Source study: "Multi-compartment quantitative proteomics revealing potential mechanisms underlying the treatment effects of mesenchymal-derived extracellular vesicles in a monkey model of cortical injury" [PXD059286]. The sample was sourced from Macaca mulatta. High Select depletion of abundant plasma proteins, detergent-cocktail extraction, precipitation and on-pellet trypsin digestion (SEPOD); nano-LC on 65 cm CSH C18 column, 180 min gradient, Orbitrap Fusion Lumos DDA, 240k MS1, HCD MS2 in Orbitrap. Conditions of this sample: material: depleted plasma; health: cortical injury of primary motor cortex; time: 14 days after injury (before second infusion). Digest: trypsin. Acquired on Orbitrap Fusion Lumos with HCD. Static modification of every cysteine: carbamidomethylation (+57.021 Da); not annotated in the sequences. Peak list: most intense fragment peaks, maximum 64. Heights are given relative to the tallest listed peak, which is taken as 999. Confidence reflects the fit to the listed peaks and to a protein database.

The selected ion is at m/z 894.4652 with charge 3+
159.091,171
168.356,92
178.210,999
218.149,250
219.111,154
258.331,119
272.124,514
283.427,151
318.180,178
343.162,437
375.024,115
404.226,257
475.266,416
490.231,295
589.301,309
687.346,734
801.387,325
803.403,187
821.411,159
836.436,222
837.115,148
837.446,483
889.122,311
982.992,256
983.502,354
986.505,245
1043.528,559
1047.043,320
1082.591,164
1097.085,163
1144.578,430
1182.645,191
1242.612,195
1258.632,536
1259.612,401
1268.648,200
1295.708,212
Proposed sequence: GDVAFVKHQTVLQNTGGKNPDAWAK - 0.75 or something else - 0.25
Neutral mass: 2680.374 Da
Interpreted peaks: immonium W (159.091), y2 (218.149), int. AF (219.111), b3 (272.124), int. VAF (318.180), b4 (343.162), y3 (404.226), y4 (475.266), b5 (490.231), b6 (589.301), y6 (687.346), y7 (801.387), b8-H2O (836.436), y23+++ (837.115), y18++ (982.992), y18++ iso1 (983.502), y9 (986.505), y10 (1043.528), y19++ (1047.043), y11 (1144.578), b11 (1182.645), y12 (1258.632), b24-NH3++ (1259.612), b12 (1295.708)